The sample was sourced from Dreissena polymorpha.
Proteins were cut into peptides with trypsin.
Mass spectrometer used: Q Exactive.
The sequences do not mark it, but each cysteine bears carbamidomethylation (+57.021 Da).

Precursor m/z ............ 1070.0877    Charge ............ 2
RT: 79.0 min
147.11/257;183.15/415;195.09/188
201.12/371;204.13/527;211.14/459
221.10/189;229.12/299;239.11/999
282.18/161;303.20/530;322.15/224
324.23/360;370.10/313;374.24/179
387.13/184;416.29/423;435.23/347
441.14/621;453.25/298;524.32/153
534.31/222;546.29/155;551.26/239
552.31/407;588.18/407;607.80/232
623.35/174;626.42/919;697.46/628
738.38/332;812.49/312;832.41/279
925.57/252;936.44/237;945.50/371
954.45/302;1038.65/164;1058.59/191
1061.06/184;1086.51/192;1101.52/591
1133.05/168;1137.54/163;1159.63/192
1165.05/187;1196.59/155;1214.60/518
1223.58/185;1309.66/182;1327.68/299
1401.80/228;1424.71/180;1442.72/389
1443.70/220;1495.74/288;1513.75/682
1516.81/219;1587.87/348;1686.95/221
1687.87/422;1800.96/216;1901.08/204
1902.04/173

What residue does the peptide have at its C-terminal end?
Lysine (K).

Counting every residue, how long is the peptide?
The peptide has 20 residues.

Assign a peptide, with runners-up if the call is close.
#1 HTTIVADSEFLLDAPIIVGK [very high]

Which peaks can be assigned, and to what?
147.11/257 y1;183.15/415 int PI-CO;195.09/188 ?
201.12/371 int LD-CO;204.13/527 y2;211.14/459 int PI
221.10/189 b2-H2O;229.12/299 int LD;239.11/999 b2
282.18/161 int API;303.20/530 y3;322.15/224 b3-H2O
324.23/360 int PII;370.10/313 ?;374.24/179 ?
387.13/184 ?;416.29/423 y4;435.23/347 b4-H2O
441.14/621 ?;453.25/298 b4;524.32/153 a5
534.31/222 b5-H2O;546.29/155 ?;551.26/239 b10^2
552.31/407 b5;588.18/407 ?;607.80/232 b11^2
623.35/174 b6;626.42/919 y6;697.46/628 y7
738.38/332 b7;812.49/312 y8;832.41/279 ?
925.57/252 y9;936.44/237 b9-H2O;945.50/371 ?
954.45/302 b9;1038.65/164 y10;1058.59/191 ?
1061.06/184 ?;1086.51/192 ?;1101.52/591 b10
1133.05/168 ?;1137.54/163 ?;1159.63/192 ?
1165.05/187 ?;1196.59/155 b11-H2O;1214.60/518 b11
1223.58/185 ?;1309.66/182 b12-H2O;1327.68/299 b12
1401.80/228 y13;1424.71/180 b13-H2O;1442.72/389 b13
1443.70/220 ?;1495.74/288 b14-H2O;1513.75/682 b14
1516.81/219 y14;1587.87/348 y15;1686.95/221 y16
1687.87/422 ?;1800.96/216 ?;1901.08/204 y18
1902.04/173 ?

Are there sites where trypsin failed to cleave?
No missed cleavages.

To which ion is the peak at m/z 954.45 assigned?
That peak, m/z 954.45, is b9: the first 9 residues (HTTIVADSE), charge 1+.

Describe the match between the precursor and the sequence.
The expected m/z is 1070.0884, making the error -0.7 ppm.